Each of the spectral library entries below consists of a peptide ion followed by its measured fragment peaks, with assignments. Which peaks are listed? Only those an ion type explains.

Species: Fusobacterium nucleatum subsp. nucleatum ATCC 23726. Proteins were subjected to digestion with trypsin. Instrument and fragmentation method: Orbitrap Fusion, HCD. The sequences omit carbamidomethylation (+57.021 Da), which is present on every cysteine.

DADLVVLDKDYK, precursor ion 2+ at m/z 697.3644
129.101 18 y1-H2O
130.085 8 y1-NH3
136.075 6 Imm-Y
147.112 15 y1
159.075 16 a2
185.164 6 internal LV-CO
187.071 24 b2
199.144 3 internal VV
201.123 7 internal DL-CO
213.160 6 internal LV
229.118 8 internal DL
244.129 9 internal DK
284.088 4 b3-H2O
300.156 4 internal ADL
302.098 100 b3
310.176 25 y2
357.213 3 internal LDK
359.158 4 internal DKD
415.184 31 b4
425.206 10 y3
472.242 9 internal LDKD
486.257 5 a5
514.253 16 b5
553.301 20 y4
613.321 5 b6
668.328 13 y5
781.412 25 y6
862.469 5 y7-H2O
880.482 47 y7
979.551 24 y8
1084.563 6 b10
1092.636 5 y9
1207.661 3 y10
Reliability: 99%

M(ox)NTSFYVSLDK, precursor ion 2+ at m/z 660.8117
120.080 67 Imm-F
129.102 100 y1-H2O
130.086 29 y1-NH3
136.076 63 Imm-Y
147.113 61 y1
198.088 30 b2-CH4SO
245.060 28 b2-NH3
262.086 65 b2
262.142 53 y2
375.223 27 y3
398.172 19 internal SFY
462.258 99 y4
561.324 45 y5
724.387 52 y6
871.457 36 y7
958.490 43 y8
Reliability: 99%

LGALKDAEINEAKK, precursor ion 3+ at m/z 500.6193
129.102 100 y1-H2O
130.086 8 y1-NH3
143.118 10 a2
147.113 17 y1
171.113 29 b2
200.140 13 internal AK
242.150 15 b3
244.092 11 internal NE
257.197 4 y2-H2O
275.208 18 y2
315.133 10 internal NEA
346.246 22 y3
351.713 4 y6²⁺
444.210 9 internal KDAE
457.276 6 y4-H2O
475.290 15 y4
564.805 7 y10-NH3²⁺
572.309 9 y5-NH3
573.313 24 y10²⁺
589.333 46 y5
598.357 4 b6
629.852 13 y11²⁺
665.374 7 y12²⁺
665.878 7 y12²⁺ 13C
669.391 8 b7
684.884 7 y13-H2O²⁺
685.366 26 y13-NH3²⁺
693.887 48 y13²⁺
702.417 20 y6
770.438 5 a8
798.438 38 b8
831.457 9 y7
902.497 17 y8
911.515 4 b9
999.515 9 y9-H2O
1000.502 10 y9-NH3
1017.522 45 y9
1145.623 12 y10
Reliability: 99%